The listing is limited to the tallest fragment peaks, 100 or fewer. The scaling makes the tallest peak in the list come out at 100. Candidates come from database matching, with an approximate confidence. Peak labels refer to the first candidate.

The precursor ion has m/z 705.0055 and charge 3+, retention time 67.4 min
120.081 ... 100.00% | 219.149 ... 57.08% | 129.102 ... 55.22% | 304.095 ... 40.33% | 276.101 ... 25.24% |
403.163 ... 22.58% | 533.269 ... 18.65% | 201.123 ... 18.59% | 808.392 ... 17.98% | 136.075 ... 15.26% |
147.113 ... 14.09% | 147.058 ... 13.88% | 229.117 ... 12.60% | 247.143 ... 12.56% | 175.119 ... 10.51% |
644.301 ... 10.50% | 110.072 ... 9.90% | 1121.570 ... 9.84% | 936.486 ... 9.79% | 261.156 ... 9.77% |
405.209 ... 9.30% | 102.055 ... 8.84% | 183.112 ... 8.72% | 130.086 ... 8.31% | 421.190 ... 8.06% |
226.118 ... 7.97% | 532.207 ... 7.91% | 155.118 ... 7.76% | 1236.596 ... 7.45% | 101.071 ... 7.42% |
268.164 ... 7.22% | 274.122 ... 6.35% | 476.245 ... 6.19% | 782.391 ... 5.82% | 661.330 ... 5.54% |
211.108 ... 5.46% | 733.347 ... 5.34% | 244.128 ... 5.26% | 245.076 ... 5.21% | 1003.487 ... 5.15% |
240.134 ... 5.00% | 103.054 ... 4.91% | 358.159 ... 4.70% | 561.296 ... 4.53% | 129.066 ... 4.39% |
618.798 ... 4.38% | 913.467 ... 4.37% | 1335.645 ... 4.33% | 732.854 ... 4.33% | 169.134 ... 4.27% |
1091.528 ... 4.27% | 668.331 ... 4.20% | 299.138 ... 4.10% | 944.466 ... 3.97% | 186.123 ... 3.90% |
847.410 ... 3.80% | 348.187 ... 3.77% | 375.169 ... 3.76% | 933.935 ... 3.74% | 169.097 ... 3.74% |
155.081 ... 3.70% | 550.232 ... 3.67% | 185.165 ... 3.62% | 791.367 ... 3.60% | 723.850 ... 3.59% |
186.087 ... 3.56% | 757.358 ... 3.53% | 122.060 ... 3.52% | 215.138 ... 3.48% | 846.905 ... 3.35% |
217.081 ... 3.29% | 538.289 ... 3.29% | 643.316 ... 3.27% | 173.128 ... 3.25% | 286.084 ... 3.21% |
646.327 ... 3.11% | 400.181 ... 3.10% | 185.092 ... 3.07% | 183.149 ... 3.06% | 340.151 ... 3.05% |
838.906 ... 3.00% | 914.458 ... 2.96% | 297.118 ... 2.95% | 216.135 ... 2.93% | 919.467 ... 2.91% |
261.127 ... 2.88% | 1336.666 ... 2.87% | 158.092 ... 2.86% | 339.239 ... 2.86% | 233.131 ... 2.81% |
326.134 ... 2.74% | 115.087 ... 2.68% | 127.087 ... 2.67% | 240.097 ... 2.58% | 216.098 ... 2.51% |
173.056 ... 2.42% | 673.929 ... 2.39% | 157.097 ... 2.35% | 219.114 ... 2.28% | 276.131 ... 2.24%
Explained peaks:
m/z 147.113: y1
m/z 261.156: y2
m/z 348.187: y3
m/z 405.209: y4
m/z 476.245: y5
m/z 533.269: y6
m/z 661.330: y7
m/z 808.392: y8
m/z 936.486: y9
m/z 1121.570: y11
m/z 561.296: y11²⁺
m/z 1236.596: y12
m/z 618.798: y12²⁺
m/z 1335.645: y13
m/z 668.331: y13²⁺
m/z 732.854: y14²⁺
m/z 782.391: y15²⁺
m/z 846.905: y16²⁺
m/z 421.190: b3
m/z 550.232: b4
m/z 129.102: y1-H2O
m/z 130.086: y1-NH3
m/z 244.128: y2-NH3
m/z 643.316: y7-H2O
m/z 644.301: y7-NH3
m/z 791.367: y8-NH3
m/z 919.467: y9-NH3
m/z 723.850: y14-H2O²⁺
m/z 186.087: internal-GAG
m/z 216.098: internal-AGS
m/z 340.151: internal-EVE-H2O
m/z 358.159: internal-EVE
m/z 400.181: internal-VDGQ
m/z 101.071: immonium Q
m/z 102.055: immonium E
m/z 120.081: immonium F
m/z 847.410: y16²⁺ iso1
Sequence: [Carbamyl]-FVMEVEVDGQKFQGAGSNK (very high)
Modifications: carbamylation on the N-terminus
Elemental formula: C91H141N25O31S
Monoisotopic mass: 2111.9946 Da
Mass error: +0.0 ppm
Matched intensity: 46%
Bonds covered: 15 of 18
Protein: Interleukin enhancer-binding factor 3 (ILF3, Q12906)
Residues: 555-573
Organism: Homo sapiens
Precursor neutral mass: 2111.995 Da

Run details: Material from Homo sapiens was analysed. Proteome profiling of primary human endothelial cells and fibroblasts stimulated with interleukin 1-beta, fractionated into secreted, cytoplasmic and nuclear proteins, to define cell type-specific inflammatory signatures. This dataset holds only the nuclear protein fraction of untreated (control) human umbilical vein endothelial cells. Conditions of this sample: strain: primary human umbilical vein endothelial cells (HUVEC); material: cells; extract: nuclear protein fraction; treatment: untreated control; method: Q Exactive, data-dependent label-free. Cleaved with trypsin. Method used for fragmentation: HCD.